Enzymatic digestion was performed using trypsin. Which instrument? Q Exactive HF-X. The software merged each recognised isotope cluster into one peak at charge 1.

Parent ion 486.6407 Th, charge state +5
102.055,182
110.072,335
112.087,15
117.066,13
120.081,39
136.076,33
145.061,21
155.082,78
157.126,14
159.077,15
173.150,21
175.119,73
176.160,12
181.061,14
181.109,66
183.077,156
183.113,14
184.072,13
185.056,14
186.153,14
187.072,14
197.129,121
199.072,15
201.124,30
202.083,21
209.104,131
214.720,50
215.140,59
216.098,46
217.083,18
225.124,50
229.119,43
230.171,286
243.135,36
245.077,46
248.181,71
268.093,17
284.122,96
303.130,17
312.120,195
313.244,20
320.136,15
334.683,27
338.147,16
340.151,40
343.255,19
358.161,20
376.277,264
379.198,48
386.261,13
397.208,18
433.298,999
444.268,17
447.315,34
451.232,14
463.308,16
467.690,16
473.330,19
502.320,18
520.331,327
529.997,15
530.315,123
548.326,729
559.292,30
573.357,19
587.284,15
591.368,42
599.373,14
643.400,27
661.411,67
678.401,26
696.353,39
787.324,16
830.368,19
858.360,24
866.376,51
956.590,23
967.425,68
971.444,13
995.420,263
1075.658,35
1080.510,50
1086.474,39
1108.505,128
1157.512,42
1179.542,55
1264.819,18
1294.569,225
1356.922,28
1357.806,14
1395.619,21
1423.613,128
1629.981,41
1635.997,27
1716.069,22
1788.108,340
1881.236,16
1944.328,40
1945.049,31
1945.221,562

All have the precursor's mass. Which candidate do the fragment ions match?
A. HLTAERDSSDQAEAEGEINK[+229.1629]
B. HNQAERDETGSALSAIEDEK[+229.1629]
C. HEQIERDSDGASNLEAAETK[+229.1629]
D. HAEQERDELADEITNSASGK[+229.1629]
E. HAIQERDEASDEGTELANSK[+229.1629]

D = HAEQERDELADEITNSASGK[+229.1629]. How many b and y ions does each candidate match? 1 for A, 1 for B, 2 for C, 13 for D and 3 for E.

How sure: very strong
Ions assigned: y1 (376.277) | y2 (433.298) | y3 (520.331) | y4 (591.368) | y5 (678.401) | b2 (209.104) | b3 (338.147) | b7 (866.376) | b8 (995.420) | b9 (1108.505) | b10 (1179.542) | b11 (1294.569) | b12 (1423.613) | y3-18 (502.320) | y4-18 (573.357) | b3-18 (320.136) | a2 (181.109) | a8 (967.425) | a9 (1080.510) | a12 (1395.619) | internal-ASG (216.098) | internal-TNS (303.130) | internal-DEL-18 (340.151) | internal-DEL (358.161) | imm E (102.055) | imm H (110.072) | imm R-17 (112.087) | cleaved tag (230.171)